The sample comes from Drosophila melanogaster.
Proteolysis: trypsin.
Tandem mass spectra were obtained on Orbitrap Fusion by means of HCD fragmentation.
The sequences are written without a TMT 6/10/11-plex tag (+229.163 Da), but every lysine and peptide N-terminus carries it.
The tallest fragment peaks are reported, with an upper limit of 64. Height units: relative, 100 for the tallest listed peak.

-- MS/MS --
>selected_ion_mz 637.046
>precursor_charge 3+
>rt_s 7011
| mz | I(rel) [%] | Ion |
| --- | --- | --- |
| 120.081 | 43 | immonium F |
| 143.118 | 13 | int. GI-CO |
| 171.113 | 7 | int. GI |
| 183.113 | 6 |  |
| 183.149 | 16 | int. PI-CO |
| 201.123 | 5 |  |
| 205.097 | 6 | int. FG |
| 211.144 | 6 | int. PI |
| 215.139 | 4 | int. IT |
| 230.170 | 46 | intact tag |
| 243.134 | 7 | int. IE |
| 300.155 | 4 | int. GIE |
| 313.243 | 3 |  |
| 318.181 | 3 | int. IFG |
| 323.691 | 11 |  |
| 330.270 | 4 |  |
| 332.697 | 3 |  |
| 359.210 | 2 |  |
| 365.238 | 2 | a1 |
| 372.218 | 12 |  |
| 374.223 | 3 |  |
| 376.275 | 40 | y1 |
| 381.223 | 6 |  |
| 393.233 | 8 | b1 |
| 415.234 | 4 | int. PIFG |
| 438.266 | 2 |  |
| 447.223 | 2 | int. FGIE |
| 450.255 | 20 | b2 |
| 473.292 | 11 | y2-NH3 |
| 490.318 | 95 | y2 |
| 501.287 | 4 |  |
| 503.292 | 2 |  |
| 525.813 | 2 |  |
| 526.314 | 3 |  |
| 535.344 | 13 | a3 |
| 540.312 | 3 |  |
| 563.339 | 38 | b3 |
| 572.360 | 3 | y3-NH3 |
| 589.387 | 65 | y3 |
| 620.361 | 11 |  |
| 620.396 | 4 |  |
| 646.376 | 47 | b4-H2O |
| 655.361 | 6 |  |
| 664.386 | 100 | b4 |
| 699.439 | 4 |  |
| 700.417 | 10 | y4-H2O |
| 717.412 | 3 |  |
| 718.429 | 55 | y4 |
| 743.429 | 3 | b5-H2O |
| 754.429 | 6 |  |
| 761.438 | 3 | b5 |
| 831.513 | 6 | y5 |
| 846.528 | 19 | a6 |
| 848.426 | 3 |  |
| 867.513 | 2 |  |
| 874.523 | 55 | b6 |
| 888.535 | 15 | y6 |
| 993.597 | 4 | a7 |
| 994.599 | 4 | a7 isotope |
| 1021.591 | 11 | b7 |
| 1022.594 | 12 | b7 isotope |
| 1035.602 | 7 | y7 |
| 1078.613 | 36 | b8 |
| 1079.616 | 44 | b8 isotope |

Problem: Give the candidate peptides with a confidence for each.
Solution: YGITPIFGIEVNK, probability 99%

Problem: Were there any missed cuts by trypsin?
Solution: None present.

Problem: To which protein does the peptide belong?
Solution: Neprilysin-like 21 (Nepl21, Q9Y136), residues 181 to 193.

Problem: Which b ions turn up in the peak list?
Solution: b1, b2, b3, b4, b5, b6, b7 and b8.